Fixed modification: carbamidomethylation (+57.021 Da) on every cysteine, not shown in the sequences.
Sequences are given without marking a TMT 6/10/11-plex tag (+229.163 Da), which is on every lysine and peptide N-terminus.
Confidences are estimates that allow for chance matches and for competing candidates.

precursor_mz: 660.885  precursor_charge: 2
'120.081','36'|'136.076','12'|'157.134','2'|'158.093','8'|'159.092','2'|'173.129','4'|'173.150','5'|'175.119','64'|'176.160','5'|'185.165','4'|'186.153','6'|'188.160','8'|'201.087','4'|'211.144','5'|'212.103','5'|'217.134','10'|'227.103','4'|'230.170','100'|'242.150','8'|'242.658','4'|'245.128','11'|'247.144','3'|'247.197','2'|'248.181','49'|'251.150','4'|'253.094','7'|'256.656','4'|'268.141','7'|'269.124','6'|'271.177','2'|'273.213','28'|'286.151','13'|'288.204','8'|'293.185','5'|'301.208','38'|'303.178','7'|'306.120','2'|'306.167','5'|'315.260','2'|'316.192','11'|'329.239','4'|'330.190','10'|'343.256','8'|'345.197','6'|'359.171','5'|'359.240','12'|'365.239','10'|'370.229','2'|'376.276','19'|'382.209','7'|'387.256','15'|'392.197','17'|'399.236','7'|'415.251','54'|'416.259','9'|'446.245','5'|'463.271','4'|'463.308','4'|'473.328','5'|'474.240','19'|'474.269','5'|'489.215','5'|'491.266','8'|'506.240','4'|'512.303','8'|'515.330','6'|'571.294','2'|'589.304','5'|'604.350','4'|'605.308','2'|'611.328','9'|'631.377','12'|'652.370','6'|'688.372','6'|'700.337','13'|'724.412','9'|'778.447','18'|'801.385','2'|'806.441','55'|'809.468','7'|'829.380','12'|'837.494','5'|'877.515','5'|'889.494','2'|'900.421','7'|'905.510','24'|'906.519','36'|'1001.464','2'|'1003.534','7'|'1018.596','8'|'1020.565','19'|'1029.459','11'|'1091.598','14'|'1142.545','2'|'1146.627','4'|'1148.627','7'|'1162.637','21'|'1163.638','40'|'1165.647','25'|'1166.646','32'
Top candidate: ANPFFVLQR [firm, 99%]
Mods: only the fixed ones | Theoretical neutral mass: 1319.7553 Da | Share of listed intensity explained: 51% | Cleavages seen: 7 of 8 | Protein match: TBC1 domain family member 9B (TBC1D9B, Q66K14) | Position in protein: 20-28 | Observed mass: 1319.755 Da
Marked peaks: {"175.119": "y1", "303.178": "y2", "416.259": "y3", "515.330": "y4", "809.468": "y6", "906.519": "y7", "1020.565": "y8", "301.208": "b1", "415.251": "b2", "512.303": "b3", "806.441": "b5", "905.510": "b6", "1018.596": "b7", "158.093": "y1-NH3", "286.151": "y2-NH3", "399.236": "y3-NH3", "889.494": "y7-NH3", "1003.534": "y8-NH3", "273.213": "a1", "387.256": "a2", "778.447": "a5", "877.515": "a6", "652.370": "precursor-NH3++", "359.171": "internal-NPF", "392.197": "internal-PFF", "491.266": "internal-PFFV", "506.240": "internal-NPFF", "604.350": "internal-PFFVL", "120.081": "imm. F", "230.170": "tag ion"}
Likely also present: DEPEEAELILHDALR (3+), giving y2 288.204, y3 359.240, b2 474.240, y4 474.269, b3 571.294, y5 611.328, b4 700.337, y6 724.412, b5 829.380, y7 837.494, b6 900.421, b7 1029.459, b8 1142.545

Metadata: The sample originates from Homo sapiens. Recorded for this sample: material: lung tissue; clinical group: never-smoker lung adenocarcinoma without EGFR or ALK alteration; extract: tryptic peptides, high-pH reversed-phase fraction, global proteome; fraction: 24. Digestion enzyme: trypsin. Instrument used: Q Exactive. Fragmentation used: HCD.